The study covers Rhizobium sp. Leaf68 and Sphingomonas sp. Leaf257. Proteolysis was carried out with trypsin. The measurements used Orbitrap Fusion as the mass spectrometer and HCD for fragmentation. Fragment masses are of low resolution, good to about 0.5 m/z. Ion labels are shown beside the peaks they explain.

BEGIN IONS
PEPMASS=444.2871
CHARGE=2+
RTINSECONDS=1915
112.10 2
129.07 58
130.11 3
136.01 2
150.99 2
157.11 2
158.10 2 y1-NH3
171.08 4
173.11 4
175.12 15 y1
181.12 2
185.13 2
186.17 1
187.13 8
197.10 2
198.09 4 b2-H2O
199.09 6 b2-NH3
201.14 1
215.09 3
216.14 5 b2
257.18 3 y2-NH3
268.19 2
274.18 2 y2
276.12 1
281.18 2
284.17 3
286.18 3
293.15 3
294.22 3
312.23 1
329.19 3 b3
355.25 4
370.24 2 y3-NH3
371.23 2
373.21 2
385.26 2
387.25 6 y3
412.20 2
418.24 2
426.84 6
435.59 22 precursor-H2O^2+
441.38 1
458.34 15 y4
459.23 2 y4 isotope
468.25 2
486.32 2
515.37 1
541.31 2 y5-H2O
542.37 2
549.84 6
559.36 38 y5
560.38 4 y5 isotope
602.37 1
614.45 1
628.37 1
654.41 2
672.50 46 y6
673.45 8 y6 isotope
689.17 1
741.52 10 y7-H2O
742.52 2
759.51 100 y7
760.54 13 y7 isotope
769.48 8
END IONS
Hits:
1. KSLTALVR | 99%
Modified residues: none; Formula: C39H74N12O11; Monoisotopic mass: 886.5600 Da; Explained intensity: 66%; Bond coverage: 7 of 7; Neutral mass: 886.560 Da